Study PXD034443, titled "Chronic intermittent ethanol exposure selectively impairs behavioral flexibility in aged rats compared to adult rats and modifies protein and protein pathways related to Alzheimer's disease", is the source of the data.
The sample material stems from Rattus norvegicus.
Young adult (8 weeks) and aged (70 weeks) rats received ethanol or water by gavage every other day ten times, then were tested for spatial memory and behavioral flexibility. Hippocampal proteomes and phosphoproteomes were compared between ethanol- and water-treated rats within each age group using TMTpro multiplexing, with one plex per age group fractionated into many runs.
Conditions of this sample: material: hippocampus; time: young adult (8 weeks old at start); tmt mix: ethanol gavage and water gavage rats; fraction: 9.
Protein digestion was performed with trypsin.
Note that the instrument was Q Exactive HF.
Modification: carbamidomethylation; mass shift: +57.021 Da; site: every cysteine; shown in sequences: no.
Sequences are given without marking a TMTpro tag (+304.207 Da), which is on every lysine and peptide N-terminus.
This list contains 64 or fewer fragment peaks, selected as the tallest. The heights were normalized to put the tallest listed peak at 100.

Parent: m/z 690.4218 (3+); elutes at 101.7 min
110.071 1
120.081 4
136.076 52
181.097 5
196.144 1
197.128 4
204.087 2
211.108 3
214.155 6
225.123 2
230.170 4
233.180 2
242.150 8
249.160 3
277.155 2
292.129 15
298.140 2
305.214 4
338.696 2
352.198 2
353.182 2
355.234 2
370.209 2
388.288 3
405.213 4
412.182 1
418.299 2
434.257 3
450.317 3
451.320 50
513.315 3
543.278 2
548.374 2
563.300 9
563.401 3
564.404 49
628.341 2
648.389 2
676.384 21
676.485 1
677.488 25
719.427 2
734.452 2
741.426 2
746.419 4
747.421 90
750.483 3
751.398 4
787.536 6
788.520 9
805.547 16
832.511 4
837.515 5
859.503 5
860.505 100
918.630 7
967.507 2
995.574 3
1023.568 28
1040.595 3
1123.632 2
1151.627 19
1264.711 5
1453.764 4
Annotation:
ion	m/z
y1	451.320
y2	564.404
y3	677.488
y4	805.547
y5	918.630
b1	434.257
b2	563.300
b3	676.384
b4	747.421
b5	860.505
b6	1023.568
b7	1151.627
b8	1264.711
y4-H2O	787.536
y4-NH3	788.520
a3	648.389
a4	719.427
a5	832.511
a6	995.574
a7	1123.632
internal-QI-CO	214.155
internal-QI	242.150
internal-LY-CO	249.160
internal-LY	277.155
internal-YQ	292.129
internal-IQL	355.234
internal-QIQ	370.209
internal-LYQ	405.213
imm. Y	136.076
tag ion	305.214
Best hit: EELALYQIQLLK
Confidence: 99%
Modifications: only the fixed ones
Molecular formula: C84[13C]14H163N17[15N]4O26
Calculated mass: 2068.2429 Da
Precursor error: +0.3 ppm
Cleavages seen: 11 of 11
From protein: Bifunctional coenzyme A synthase (Coasy, Q5XIA5)
Protein positions: 307-318
Organism: Rattus norvegicus
Order not shown by the fragments: none